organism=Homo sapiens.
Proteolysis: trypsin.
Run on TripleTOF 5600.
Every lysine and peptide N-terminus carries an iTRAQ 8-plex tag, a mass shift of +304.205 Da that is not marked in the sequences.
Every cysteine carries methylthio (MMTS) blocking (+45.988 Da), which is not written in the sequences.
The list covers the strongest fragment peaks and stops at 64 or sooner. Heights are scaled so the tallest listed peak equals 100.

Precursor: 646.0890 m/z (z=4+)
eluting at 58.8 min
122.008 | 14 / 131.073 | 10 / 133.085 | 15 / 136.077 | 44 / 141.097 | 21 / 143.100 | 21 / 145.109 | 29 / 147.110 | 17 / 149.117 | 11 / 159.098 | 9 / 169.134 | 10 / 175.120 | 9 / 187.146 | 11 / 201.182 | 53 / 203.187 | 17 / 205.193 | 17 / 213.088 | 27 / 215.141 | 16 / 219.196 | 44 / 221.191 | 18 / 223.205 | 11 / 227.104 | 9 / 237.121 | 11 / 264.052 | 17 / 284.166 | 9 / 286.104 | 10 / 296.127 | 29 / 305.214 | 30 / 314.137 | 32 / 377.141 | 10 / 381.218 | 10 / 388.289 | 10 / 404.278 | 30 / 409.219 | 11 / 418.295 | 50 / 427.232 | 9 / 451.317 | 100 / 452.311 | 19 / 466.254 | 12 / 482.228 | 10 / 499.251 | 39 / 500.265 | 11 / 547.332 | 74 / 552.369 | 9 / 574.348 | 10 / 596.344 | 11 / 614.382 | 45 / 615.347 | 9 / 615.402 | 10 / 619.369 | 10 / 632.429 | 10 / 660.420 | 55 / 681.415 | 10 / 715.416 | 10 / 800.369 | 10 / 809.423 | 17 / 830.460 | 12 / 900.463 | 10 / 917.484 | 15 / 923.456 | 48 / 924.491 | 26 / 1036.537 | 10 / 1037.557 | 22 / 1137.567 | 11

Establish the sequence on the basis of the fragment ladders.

The precursor at m/z 646.0890 with charge 4+ has a neutral mass of 2580.327 Da.

y series (read from the C-terminus; start 19.018, water plus a proton):
y1 451.317: +432.299 = K(+304.21)
y2 614.382: +163.065 = Y
y3 715.416: +101.034 = T
y4 830.460: +115.044 = D
y5 917.484: +87.024 = S
Beyond the last y ion, up to the whole peptide (MH+): 1663.85 = a stretch of undetermined residues

Series: b; read from: N-terminus; start: a proton (1.007):
b1 418.295: +417.288 = L/I with the terminal +304.21
b2 547.332: +129.037 = E
b3 660.420: +113.088 = L/I
b4 809.423: +149.003 = C(+45.99)
b5 923.456: +114.033 = N
b6 1036.537: +113.081 = L/I

Across the two ladders, b 1036.537 to the complement of y 917.484: 628.32 = a stretch of undetermined residues

Together the steps give LELCNL<628.32>SDTYK, with each open stretch written as its mass. Mass does not tell L from I, so L stands for either.

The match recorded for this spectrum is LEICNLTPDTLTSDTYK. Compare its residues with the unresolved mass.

- TPDTLT: calculated 628.307, observed 628.32
Total: 2580.328 Da calculated, 2580.327 Da from the precursor.

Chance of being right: 99%
Peaks accounted for: 136.077 = Imm-Y, 418.295 = b1, 451.317 = y1, 547.332 = b2, 614.382 = y2, 632.429 = a3, 660.420 = b3, 715.416 = y3, 809.423 = b4, 830.460 = y4, 900.463 = y5-NH3, 917.484 = y5, 923.456 = b5, 1036.537 = b6